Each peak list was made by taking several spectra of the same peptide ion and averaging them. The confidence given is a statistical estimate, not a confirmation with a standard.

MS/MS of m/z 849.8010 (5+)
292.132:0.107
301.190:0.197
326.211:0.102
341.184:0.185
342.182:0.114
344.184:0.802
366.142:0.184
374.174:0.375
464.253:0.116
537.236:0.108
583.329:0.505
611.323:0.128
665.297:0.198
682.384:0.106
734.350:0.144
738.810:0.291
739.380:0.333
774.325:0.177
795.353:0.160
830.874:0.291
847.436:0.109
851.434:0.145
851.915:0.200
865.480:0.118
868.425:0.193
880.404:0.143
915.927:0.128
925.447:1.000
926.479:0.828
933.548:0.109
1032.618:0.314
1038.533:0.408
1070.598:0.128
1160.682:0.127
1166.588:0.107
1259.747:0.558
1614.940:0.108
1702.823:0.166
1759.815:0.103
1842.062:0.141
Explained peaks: 292.13 is internal-YQ; 301.19 is y3; 342.18 is internal-NNI; 374.17 is internal-PFE; 464.25 is y4; 537.24 is internal-PFEY; 611.32 is y5; 665.30 is internal-PFEYQ; 738.81 is b13^2; 739.38 is y7; 795.35 is b14^2; 830.87 is b15^2; 851.92 is y15^2; 868.43 is y8; 880.40 is b16^2; 915.93 is b17^2; 925.45 is y9; 1038.53 is y10; 1166.59 is y11; 1702.82 is y15; 1759.82 is b16
Candidates, best first: {"IGSDEMWDRAEADLAVALEENNIPFEYQLGEGAFYGPK": 0.90}
Chemical formula: C190H278N46O63S | Cleavages seen: 14 of 37 | Protein match: Threonine--tRNA ligase (thrS, P0A8M3) | Taxon: Escherichia coli

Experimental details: Biological source: Escherichia coli. Peptide fragmentation: HCD.